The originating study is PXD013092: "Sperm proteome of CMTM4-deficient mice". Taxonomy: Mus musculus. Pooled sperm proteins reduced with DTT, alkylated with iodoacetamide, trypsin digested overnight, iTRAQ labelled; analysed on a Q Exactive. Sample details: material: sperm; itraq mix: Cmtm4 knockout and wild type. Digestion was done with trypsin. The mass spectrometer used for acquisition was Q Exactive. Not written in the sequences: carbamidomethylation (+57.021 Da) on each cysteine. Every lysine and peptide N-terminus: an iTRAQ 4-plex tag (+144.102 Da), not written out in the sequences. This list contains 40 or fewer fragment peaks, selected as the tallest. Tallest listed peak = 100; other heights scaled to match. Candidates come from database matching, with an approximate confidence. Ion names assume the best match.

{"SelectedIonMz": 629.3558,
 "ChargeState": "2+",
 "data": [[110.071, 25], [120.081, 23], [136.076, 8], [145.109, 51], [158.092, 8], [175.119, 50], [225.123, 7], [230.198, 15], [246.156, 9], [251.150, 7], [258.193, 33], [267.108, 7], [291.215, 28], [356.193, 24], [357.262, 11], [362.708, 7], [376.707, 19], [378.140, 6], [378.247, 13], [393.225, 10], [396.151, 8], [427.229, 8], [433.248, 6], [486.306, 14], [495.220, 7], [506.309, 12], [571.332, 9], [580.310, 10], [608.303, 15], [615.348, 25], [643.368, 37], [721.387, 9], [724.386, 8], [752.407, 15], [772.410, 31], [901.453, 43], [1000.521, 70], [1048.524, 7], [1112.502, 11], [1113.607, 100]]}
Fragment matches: 175.12 (y1 +R), 246.16 (y2 +A), 393.23 (y3 +F), 506.31 (y4 +L), 643.37 (y5 +H), 772.41 (y6 +E), 901.45 (y7 +E), 1000.52 (y8 +V), 258.19 (b1 +L), 357.26 (b2 +V), 486.31 (b3 +E), 615.35 (b4 +E), 752.41 (b5 +H), 376.71 (b5^2+), 433.25 (b6^2+ +L), 158.09 (y1-NH3), 230.20 (a1), 251.15 (int HL), 267.11 (int EH), 378.14 (int EEH-H2O), 396.15 (int EEH), 495.22 (int VEEH), 110.07 (immonium H), 120.08 (immonium F), 145.11 (whole tag)
Sequences that fit:
* LVEEHLFAR | 99%
Molecular formula: C55[13C]3H92N15[15N]O15 | Cleavages seen: 8 of 8 | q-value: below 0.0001 | Protein match: Cilia- and flagella-associated protein 53 (Cfap53, Q9D439) | Species: Mus musculus | Order taken from the database: none